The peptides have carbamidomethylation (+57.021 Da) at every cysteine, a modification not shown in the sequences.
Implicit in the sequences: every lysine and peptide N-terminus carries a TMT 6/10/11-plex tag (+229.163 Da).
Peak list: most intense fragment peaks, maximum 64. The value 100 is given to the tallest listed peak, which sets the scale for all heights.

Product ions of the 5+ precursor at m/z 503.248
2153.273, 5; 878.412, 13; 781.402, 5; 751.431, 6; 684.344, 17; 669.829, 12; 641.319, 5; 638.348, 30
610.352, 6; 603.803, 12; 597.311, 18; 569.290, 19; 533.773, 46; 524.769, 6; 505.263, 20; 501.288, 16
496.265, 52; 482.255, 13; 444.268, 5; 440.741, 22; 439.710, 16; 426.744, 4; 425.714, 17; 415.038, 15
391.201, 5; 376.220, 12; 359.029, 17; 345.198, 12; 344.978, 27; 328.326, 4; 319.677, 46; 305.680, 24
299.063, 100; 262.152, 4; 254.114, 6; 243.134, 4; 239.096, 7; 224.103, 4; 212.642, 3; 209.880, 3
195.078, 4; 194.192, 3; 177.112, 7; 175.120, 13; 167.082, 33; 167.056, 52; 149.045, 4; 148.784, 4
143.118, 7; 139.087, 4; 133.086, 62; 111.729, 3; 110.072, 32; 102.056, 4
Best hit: DVGHLEEGASGGLLS(ph)PSTPHSR
Probability: 0.99
Chemical formula: C100[13C]4H168N30[15N]O39P | Calculated monoisotopic mass: 2511.1958 Da | Explained intensity: 51% | Cleavages seen: 17 of 21 | Protein match: 182 kDa tankyrase-1-binding protein (Tnks1bp1, P58871) | Order not fixed by the main ion series: S10-G11, L13-S15, P19-H20
Identified fragments: 102.06 [immonium E] | 110.07 [immonium H] | 175.12 [y1] | 243.13 [internal LE] | 262.15 [y2] | 319.68 [b4++] | 345.20 [b1] | 376.22 [b5++] | 391.20 [y7++] | 425.71 [y8-H3PO4++] | 440.74 [b6++] | 444.27 [b2] | 482.26 [y9-H3PO4++] | 496.27 [y4] | 501.29 [b3] | 505.26 [b7++] | 524.77 [b8-H2O++] | 533.77 [b8++] | 569.29 [b9++] | 597.31 [y5] | 603.80 [b10-H2O++] | 610.35 [a4] | 638.35 [b4] | 641.32 [b11++] | 669.83 [b12++] | 684.34 [y6] | 751.43 [b5] | 781.40 [y7]

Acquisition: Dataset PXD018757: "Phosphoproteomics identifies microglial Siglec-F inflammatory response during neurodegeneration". Sample species: Mus musculus. Sample details: method: TMT labelled, phosphopeptide enrichment, LC-MS/MS. Enzyme used for proteolysis: trypsin. Fragmentation method: HCD.